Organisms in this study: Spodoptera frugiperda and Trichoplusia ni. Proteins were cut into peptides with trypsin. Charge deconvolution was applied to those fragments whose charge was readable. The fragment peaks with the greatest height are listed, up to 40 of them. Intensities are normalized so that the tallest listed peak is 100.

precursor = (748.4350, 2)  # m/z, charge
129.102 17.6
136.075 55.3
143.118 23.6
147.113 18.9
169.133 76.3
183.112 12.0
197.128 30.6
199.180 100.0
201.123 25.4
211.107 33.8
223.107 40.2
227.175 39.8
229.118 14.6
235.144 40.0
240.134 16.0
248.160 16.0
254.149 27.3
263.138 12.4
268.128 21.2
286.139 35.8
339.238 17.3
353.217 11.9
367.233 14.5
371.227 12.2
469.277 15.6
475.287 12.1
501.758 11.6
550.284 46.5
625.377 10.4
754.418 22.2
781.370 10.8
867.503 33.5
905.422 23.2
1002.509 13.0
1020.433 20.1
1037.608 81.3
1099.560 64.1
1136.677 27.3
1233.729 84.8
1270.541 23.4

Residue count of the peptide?
Peptide length = 13 residues.

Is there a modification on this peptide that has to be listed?
Nope.

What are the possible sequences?
YVPVGLLERPPQK (0.99)

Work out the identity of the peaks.
147.113 (y_1), 469.277 (y_4), 625.377 (y_5), 754.418 (y_6), 867.503 (y_7), 1037.608 (y_9), 1136.677 (y_10), 1233.729 (y_11), 263.138 (b_2), 129.102 (y_1-H2O), 235.144 (a_2), 254.149 (internal PVG), 353.217 (internal VPVG), 367.233 (internal PVGL), 136.075 (Imm-Y)

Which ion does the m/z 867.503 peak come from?
That peak, m/z 867.503, is y_7: the last 7 residues (LERPPQK), charge 1+.